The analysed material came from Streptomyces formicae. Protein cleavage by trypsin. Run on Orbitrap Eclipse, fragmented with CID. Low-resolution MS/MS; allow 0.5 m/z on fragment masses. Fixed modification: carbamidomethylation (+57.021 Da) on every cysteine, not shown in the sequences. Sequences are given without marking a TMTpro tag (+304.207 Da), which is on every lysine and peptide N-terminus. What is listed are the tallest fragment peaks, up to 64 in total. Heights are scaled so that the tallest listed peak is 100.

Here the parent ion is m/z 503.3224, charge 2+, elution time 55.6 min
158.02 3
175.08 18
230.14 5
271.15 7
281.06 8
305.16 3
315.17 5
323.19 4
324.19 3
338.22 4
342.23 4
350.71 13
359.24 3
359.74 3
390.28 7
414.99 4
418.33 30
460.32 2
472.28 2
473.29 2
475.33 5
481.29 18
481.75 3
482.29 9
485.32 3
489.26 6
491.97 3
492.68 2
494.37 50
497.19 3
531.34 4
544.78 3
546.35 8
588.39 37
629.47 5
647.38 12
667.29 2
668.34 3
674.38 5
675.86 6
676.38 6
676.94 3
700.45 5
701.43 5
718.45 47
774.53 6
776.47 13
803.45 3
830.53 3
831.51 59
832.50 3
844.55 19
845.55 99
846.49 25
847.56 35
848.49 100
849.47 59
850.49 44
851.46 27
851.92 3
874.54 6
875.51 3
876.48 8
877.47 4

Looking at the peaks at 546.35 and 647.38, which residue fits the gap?
The gap comes to 101.03. The residue that fits is threonine (T), residue mass 101.05.

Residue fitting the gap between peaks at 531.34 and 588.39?
Gap: 57.05 | Match: glycine (G) | Residue mass: 57.02

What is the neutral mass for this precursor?
In daltons, 1004.630, from (m/z − 1.00728) × 2.

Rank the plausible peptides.
IGATALR 98%

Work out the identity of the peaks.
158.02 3 none
175.08 18 y1
230.14 5 none
271.15 7 y2-NH3
281.06 8 none
305.16 3 none
315.17 5 none
323.19 4 none
324.19 3 none
338.22 4 none
342.23 4 y3-NH3
350.71 13 none
359.24 3 y3
359.74 3 none
390.28 7 a1
414.99 4 none
418.33 30 b1
460.32 2 y4
472.28 2 none
473.29 2 none
475.33 5 b2
481.29 18 none
481.75 3 none
482.29 9 none
485.32 3 none
489.26 6 none
491.97 3 none
492.68 2 none
494.37 50 precursor-H2O(2+)
497.19 3 none
531.34 4 y5
544.78 3 none
546.35 8 b3
588.39 37 y6
629.47 5 b4-H2O
647.38 12 b4
667.29 2 none
668.34 3 none
674.38 5 none
675.86 6 none
676.38 6 none
676.94 3 none
700.45 5 b5-H2O
701.43 5 none
718.45 47 b5
774.53 6 none
776.47 13 none
803.45 3 none
830.53 3 none
831.51 59 b6
832.50 3 b6+i
844.55 19 none
845.55 99 none
846.49 25 none
847.56 35 none
848.49 100 none
849.47 59 none
850.49 44 none
851.46 27 none
851.92 3 none
874.54 6 none
875.51 3 none
876.48 8 none
877.47 4 none

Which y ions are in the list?
y1, y3, y4, y5 and y6.